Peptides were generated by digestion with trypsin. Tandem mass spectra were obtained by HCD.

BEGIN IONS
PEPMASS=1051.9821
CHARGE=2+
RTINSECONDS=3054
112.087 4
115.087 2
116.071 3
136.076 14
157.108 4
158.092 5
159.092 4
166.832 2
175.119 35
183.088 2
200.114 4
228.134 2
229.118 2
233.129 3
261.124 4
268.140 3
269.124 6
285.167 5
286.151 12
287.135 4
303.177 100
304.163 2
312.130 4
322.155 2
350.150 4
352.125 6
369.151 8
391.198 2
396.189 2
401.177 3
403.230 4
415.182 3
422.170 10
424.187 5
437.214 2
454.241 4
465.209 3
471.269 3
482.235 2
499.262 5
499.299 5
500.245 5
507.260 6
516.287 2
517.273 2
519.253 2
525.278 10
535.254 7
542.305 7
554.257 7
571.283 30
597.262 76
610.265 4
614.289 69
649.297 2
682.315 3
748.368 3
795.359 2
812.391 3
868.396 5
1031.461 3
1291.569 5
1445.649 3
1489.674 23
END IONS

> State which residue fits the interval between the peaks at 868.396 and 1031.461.
A gap of 163.065 fits tyrosine (Y), residue mass 163.063.

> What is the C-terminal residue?
Arginine, written R.

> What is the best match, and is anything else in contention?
{"(carb)-REGIDPTPYYWYTDQR": "99%"}

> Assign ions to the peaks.
- 112.09: R-NH3 immonium
- 136.08: Y immonium
- 157.11: y1-H2O
- 158.09: y1-NH3
- 159.09: W immonium
- 175.12: y1
- 200.11: b1
- 229.12: internal ID
- 233.13: internal PY-CO
- 261.12: internal PY
- 285.17: y2-H2O
- 286.15: y2-NH3
- 303.18: y2
- 312.13: b2-NH3
- 322.16: internal YW-CO
- 350.15: internal YW
- 369.15: b3-NH3
- 401.18: y3-NH3
- 415.18: internal EGID
- 424.19: internal PYY
- 471.27: a4
- 482.24: b4-NH3
- 499.26: b4
- 519.25: y4
- 597.26: b5-NH3
- 610.27: internal PYYW
- 614.29: b5
- 682.32: y5
- 795.36: b7-NH3
- 812.39: b7
- 868.40: y6
- 1031.46: y7
- 1291.57: y9
- 1489.67: y11

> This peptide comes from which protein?
Asparagine--tRNA ligase, cytoplasmic (NARS1, O43776), residues 491 to 506.

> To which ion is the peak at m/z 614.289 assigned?
The peak at m/z 614.289 is assigned to b5, which represents the first 5 residues (REGID), charge 1+.

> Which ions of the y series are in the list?
y1, y2, y4, y5, y6, y7, y9 and y11.

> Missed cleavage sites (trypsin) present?
The missed-cleavage count is 1, with no cut after R1.